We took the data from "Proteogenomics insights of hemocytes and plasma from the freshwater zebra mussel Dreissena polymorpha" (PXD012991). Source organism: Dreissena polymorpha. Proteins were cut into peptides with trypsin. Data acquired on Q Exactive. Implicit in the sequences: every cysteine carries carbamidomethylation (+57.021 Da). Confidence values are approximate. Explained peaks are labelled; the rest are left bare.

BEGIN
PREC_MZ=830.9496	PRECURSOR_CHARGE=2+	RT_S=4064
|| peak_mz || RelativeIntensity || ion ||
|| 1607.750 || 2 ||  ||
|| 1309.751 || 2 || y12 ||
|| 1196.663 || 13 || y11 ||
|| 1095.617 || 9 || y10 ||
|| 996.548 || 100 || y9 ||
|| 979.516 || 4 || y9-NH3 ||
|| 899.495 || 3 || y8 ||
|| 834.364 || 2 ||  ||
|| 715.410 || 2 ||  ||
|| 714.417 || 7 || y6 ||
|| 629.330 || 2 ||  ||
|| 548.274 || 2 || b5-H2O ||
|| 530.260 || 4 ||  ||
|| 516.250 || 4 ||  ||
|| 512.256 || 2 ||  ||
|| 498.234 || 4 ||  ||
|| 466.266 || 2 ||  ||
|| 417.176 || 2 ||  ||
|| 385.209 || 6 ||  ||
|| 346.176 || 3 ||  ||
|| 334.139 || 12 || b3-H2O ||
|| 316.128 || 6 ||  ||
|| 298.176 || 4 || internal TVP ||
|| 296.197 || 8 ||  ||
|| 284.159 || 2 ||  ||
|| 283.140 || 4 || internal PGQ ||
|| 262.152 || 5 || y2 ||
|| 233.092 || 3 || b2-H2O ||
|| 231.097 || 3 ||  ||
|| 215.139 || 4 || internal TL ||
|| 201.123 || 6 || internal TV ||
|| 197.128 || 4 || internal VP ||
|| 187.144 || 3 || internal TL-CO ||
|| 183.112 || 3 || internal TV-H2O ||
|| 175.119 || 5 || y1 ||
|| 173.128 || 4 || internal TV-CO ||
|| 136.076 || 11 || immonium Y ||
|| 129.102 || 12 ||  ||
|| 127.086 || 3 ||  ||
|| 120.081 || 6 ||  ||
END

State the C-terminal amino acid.
That is arginine (R).

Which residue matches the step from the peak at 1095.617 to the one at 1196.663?
The separation is 101.046, consistent with threonine (T) at residue mass 101.048.

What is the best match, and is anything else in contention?
- YSTLTVPGQPLLESR (firm, 99%)

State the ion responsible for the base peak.
Ion: y9. m/z: 996.548. Corresponds to the last 9 residues (PGQPLLESR), charge 1+.